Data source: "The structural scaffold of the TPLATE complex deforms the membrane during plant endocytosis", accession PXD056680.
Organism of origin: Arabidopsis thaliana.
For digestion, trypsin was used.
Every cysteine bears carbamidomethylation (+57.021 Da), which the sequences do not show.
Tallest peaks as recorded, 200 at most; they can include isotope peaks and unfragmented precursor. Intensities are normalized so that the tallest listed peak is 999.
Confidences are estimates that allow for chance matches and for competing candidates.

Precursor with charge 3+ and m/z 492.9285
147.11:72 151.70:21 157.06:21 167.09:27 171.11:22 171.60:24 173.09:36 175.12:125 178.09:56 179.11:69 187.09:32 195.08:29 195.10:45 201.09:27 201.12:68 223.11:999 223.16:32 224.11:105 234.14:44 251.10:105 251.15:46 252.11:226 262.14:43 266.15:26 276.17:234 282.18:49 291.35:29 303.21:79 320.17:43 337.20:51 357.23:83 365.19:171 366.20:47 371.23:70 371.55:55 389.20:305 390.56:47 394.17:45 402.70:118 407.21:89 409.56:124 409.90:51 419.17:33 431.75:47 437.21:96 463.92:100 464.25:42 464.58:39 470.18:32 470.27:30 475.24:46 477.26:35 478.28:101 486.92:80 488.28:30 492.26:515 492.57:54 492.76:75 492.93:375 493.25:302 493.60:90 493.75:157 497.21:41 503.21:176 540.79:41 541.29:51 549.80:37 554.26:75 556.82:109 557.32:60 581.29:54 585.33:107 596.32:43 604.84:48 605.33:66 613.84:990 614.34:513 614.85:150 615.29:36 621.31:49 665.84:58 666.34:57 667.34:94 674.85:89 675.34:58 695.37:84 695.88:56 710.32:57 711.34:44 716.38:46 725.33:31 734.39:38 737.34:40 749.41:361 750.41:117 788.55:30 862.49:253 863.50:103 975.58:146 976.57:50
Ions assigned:
147.11: y1
262.14: y2
749.41: y6
862.49: y7
431.75: y7++
975.58: y8
556.82: y9++
585.33: y10++
390.56: y10+++
613.84: y11++
409.56: y11+++
695.37: y12++
463.92: y12+++
251.10: b2
615.29: b6
665.84: b12++
604.84: y11-H2O++
605.33: y11-NH3++
223.11: a2
486.92: precursor-H2O+++
492.93: precursor+++
223.16: internal HI-CO
251.15: internal HI
252.11: internal GGH
365.19: internal GGHI
224.11: a2 M+1
366.20: internal GGHI M+1
409.90: y11+++ M+1
464.25: y12+++ M+1
464.58: y12+++ M+2
557.32: y9++ M+1
614.34: y11++ M+1
614.85: y11++ M+2
695.88: y12++ M+1
750.41: y6 M+1
863.50: y7 M+1
976.57: y8 M+1
Likeliest peptide: SYGGHILPRPHDK (prob. 99%)
Modifications: none
Theoretical neutral mass: 1475.7633 Da
Precursor error: +0.2 ppm
Explained intensity: 56%
Bond coverage: 9 of 12
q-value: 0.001
Precursor neutral mass: 1475.764 Da
Order not fixed by the main ion series: P8-H11